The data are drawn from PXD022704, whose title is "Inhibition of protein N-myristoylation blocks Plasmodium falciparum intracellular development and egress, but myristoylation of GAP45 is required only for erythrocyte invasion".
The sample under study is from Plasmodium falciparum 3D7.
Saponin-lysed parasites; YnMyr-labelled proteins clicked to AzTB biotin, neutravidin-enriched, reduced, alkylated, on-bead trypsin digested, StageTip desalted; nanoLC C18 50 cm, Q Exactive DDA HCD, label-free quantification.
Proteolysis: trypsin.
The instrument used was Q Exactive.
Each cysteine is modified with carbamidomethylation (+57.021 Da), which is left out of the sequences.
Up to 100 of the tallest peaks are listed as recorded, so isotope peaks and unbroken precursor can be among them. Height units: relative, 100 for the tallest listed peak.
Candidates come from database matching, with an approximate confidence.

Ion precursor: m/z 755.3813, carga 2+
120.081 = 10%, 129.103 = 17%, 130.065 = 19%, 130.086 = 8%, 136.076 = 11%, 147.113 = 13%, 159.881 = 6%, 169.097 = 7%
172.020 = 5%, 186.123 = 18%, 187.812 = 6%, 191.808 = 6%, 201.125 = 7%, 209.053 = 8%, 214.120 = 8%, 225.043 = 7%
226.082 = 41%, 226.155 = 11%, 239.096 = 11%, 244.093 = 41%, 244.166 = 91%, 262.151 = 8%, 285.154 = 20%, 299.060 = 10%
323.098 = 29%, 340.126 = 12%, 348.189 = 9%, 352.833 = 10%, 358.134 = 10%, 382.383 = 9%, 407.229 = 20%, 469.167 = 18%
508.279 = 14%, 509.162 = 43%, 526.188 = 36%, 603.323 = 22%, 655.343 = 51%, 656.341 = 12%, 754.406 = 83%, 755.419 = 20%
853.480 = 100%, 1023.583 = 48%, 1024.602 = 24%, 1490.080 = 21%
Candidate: ENNEGIVVFTYPK - 99%
Modified residues: none; Calculated mass: 1508.7511 Da; Matched intensity: 58%; Backbone bonds with an ion: 9 of 12; Species: Plasmodium falciparum; Measured neutral mass: 1508.748 Da
Fragment matches: 120.08 [imm. F], 129.10 [y1-H2O], 130.09 [y1-NH3], 136.08 [imm. Y], 147.11 [y1], 226.08 [b2-H2O], 226.16 [y2-H2O], 244.09 [b2], 244.17 [y2], 340.13 [b3-H2O], 348.19 [internal VFT], 358.13 [b3], 407.23 [y3], 469.17 [b4-H2O], 508.28 [y4], 526.19 [b5-H2O], 655.34 [y5], 656.34 [y5 13C], 853.48 [y7], 1023.58 [y9]